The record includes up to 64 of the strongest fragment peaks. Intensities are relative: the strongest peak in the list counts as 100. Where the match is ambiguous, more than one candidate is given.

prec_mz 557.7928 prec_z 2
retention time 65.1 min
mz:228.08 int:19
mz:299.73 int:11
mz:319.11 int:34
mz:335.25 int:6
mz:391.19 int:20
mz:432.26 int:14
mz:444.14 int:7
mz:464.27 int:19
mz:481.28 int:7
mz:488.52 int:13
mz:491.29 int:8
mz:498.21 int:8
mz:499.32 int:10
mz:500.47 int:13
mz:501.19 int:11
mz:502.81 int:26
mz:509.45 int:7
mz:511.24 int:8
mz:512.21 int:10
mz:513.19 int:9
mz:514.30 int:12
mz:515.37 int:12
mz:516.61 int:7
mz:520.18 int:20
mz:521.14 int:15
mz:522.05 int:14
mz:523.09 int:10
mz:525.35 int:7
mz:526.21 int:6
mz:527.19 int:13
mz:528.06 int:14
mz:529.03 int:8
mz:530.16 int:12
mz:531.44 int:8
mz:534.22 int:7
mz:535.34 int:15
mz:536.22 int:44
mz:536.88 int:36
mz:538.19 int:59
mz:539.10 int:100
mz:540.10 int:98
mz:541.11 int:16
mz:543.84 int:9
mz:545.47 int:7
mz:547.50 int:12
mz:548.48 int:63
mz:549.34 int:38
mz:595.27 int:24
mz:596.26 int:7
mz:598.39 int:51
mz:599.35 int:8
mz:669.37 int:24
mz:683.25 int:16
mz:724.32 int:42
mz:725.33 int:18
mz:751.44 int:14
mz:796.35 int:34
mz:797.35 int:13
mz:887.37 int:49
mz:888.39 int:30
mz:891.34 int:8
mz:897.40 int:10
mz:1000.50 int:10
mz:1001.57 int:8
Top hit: [+43.0058]-ALYEYLTAK [0.85]
Modified residues: carbamylation on the N-terminus | Intensity explained: 33% | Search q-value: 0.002 | Species: Mus musculus | Precursor neutral mass: 1113.571 Da | Order not fixed by the main ion series: A8-K9
Ions assigned:
mz:228.08 int:19 b2
mz:299.73 int:11 unknown
mz:319.11 int:34 y3
mz:335.25 int:6 unknown
mz:391.19 int:20 b3
mz:432.26 int:14 y4
mz:444.14 int:7 y7++
mz:464.27 int:19 unknown
mz:481.28 int:7 unknown
mz:488.52 int:13 unknown
mz:491.29 int:8 unknown
mz:498.21 int:8 unknown
mz:499.32 int:10 unknown
mz:500.47 int:13 unknown
mz:501.19 int:11 unknown
mz:502.81 int:26 unknown
mz:509.45 int:7 unknown
mz:511.24 int:8 unknown
mz:512.21 int:10 unknown
mz:513.19 int:9 unknown
mz:514.30 int:12 unknown
mz:515.37 int:12 unknown
mz:516.61 int:7 unknown
mz:520.18 int:20 b4
mz:521.14 int:15 unknown
mz:522.05 int:14 unknown
mz:523.09 int:10 unknown
mz:525.35 int:7 unknown
mz:526.21 int:6 unknown
mz:527.19 int:13 unknown
mz:528.06 int:14 unknown
mz:529.03 int:8 unknown
mz:530.16 int:12 unknown
mz:531.44 int:8 unknown
mz:534.22 int:7 unknown
mz:535.34 int:15 unknown
mz:536.22 int:44 unknown
mz:536.88 int:36 unknown
mz:538.19 int:59 unknown
mz:539.10 int:100 unknown
mz:540.10 int:98 unknown
mz:541.11 int:16 unknown
mz:543.84 int:9 unknown
mz:545.47 int:7 unknown
mz:547.50 int:12 unknown
mz:548.48 int:63 prec-H2O++
mz:549.34 int:38 unknown
mz:595.27 int:24 y5
mz:596.26 int:7 y5 isotope
mz:598.39 int:51 unknown
mz:599.35 int:8 unknown
mz:669.37 int:24 unknown
mz:683.25 int:16 b5
mz:724.32 int:42 y6
mz:725.33 int:18 y6 isotope
mz:751.44 int:14 unknown
mz:796.35 int:34 b6
mz:797.35 int:13 b6 isotope
mz:887.37 int:49 y7
mz:888.39 int:30 y7 isotope
mz:891.34 int:8 unknown
mz:897.40 int:10 b7
mz:1000.50 int:10 y8
mz:1001.57 int:8 unknown

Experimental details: Sample source (organism): Mus musculus. The study characterises GATD3A, an evolutionarily conserved mitochondrial matrix deglycase, and its interaction partners. This dataset holds anti-FLAG co-immunoprecipitations of endogenously FLAG-tagged GATD3A from mouse heart left ventricular mitochondria, in three replicate experiments without a control group. Sample details: strain: C57BL/6J; material: heart left ventricle mitochondria; genotype: Gatd3a FLAG knock-in (homozygous); extract: anti-FLAG co-immunoprecipitation of GATD3A. The proteins were cleaved with trypsin. Setup: Orbitrap Fusion Lumos, CID. Fragment m/z values are accurate only to about 0.5.